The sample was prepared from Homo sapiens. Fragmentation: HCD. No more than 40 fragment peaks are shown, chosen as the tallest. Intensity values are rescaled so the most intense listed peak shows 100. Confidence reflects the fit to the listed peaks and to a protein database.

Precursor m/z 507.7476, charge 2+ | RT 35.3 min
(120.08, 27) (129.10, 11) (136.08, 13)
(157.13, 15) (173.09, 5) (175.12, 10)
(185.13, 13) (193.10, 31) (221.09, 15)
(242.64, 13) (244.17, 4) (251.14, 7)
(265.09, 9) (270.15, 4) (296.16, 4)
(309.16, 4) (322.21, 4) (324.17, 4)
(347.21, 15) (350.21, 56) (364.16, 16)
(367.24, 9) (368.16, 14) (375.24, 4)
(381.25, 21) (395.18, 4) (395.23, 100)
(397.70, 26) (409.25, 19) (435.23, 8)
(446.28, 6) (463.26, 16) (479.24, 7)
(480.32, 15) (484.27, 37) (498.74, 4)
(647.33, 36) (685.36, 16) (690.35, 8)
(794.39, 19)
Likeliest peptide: GYFYHTAR
Posterior probability: 99%
Mods: none
Elemental formula: C48H63N13O12
Calculated monoisotopic mass: 1013.4719 Da
Intensity explained: 43%
Bond coverage: 6 of 7
Protein's organism: Homo sapiens
Measured neutral mass: 1013.481 Da
Residues whose order the peaks leave open: T6-A7
What each peak is: 175.12 -> y1, 347.21 -> y3, 484.27 -> y4, 242.64 -> y4++, 647.33 -> y5, 324.17 -> y5++, 794.39 -> y6, 397.70 -> y6++, 479.24 -> y7++, 221.09 -> b2, 368.16 -> b3, 193.10 -> a2, 498.74 -> prec-H2O++, 173.09 -> internal TA, 120.08 -> immonium F, 136.08 -> immonium Y